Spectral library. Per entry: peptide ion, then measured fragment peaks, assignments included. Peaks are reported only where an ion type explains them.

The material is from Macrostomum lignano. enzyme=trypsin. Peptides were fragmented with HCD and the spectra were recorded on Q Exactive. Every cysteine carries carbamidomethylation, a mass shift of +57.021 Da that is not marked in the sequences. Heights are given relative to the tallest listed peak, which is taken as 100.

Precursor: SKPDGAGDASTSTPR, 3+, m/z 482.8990
175.119 37 y1
198.124 18 b2-H2O
199.108 8 b2-NH3
216.135 43 b2
255.146 34 y2-NH3
270.108 29 internal PDG
272.172 39 y2
315.664 9 y6-H2O(2+)
373.221 34 y3
460.252 100 y4
513.194 60 internal PDGAGD
561.299 62 y5
631.304 19 y6-NH3
648.331 45 y6
728.321 24 b8
Posterior probability: 98%

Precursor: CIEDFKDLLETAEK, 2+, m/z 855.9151
102.055 6 imm E
120.081 10 imm F
129.102 26 y1-H2O
130.086 9 y1-NH3
133.043 10 a1
147.113 19 y1
173.092 3 internal TA
246.127 100 a2
258.145 13 y2-H2O
274.122 28 b2
276.155 11 y2
347.192 9 y3
403.164 10 b3
448.240 14 y4
518.191 13 b4
577.282 8 y5
690.366 5 y6
719.358 4 y12(2+)
803.452 5 y7
846.910 4 prec-H2O(2+)
908.380 3 b7
918.477 12 y8
1046.571 9 y9
1193.641 8 y10
1308.665 7 y11
1437.710 8 y12
Posterior probability: 99%